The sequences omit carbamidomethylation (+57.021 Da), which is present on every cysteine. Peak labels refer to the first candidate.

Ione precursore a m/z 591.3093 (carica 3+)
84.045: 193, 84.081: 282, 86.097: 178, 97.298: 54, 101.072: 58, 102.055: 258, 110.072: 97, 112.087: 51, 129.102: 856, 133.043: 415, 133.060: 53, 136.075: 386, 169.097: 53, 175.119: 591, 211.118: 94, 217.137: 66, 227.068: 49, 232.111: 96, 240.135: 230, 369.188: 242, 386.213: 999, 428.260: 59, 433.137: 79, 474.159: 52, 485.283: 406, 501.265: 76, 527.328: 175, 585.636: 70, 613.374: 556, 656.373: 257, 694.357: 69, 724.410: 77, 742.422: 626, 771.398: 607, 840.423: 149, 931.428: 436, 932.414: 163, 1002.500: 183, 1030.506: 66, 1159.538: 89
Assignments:
  175.119 y1
  386.213 y3
  485.283 y4
  613.374 y5
  742.422 y6
  501.265 y8^2+
  428.260 b4
  527.328 b5
  656.373 b6
  771.398 b7
  931.428 b8
  1030.506 b9
  1159.538 b10
  369.188 y3-17
  724.410 y6-18
  211.118 b2-17
  1002.500 a9
  585.636 precursor-17^3+
  84.045 immonium E-18
  84.081 immonium K-17
  102.055 immonium E
  112.087 immonium R-17
  133.043 immonium C(cam)
Proposed peptide: ARVTVEDCVEKVPNR (very high, 99%)
Elemental formula: C73H126N24O25S | Precursor mass error: +0.8 ppm | Explained intensity: 72% | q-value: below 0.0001

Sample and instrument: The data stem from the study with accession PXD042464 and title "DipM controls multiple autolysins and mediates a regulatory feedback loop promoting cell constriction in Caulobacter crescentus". Source organism: Caulobacter vibrioides. Conditions of this sample: strain: NA1000 derivative; material: cells; extract: anti-FLAG co-immunoprecipitation after formaldehyde crosslinking. Enzymatic digestion was performed using trypsin. Tandem mass spectra were obtained on Q Exactive Plus by means of HCD fragmentation.